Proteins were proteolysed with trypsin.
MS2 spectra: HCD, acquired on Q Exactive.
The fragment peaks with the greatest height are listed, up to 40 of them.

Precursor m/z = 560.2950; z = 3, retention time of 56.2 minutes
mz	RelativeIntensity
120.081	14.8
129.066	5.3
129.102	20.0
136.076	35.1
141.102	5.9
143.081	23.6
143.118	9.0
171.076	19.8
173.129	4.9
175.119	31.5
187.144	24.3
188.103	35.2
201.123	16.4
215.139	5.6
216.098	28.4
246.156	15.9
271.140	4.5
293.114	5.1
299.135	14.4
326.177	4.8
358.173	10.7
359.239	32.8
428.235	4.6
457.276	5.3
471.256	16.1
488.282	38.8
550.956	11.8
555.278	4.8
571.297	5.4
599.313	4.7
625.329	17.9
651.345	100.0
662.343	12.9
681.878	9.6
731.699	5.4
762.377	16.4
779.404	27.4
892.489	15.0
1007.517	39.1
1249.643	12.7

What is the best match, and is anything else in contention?
NTTIK(gg)DLQYELAR - 0.99

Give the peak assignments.
136.076 Imm-Y | 175.119 y1 | 187.144 internal TI-CO | 188.103 a2 | 215.139 internal TI | 216.098 b2 | 246.156 y2 | 293.114 internal YE | 299.135 b3-H2O | 326.177 y5^2 | 358.173 internal K(gg)D | 359.239 y3 | 457.276 internal TIK(gg) | 471.256 y4-NH3 | 488.282 y4 | 599.313 internal K(gg)DLQ | 625.329 y9^2 | 651.345 y5 | 681.878 y10^2 | 762.377 y6-NH3 | 779.404 y6 | 892.489 y7 | 1007.517 y8 | 1249.643 y9

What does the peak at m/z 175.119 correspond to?
The ion observed at m/z 175.119 is y1. It represents the last residue (R), charge 1+.

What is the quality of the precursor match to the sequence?
The theoretical m/z is 560.2968, which gives an error of -3.2 ppm.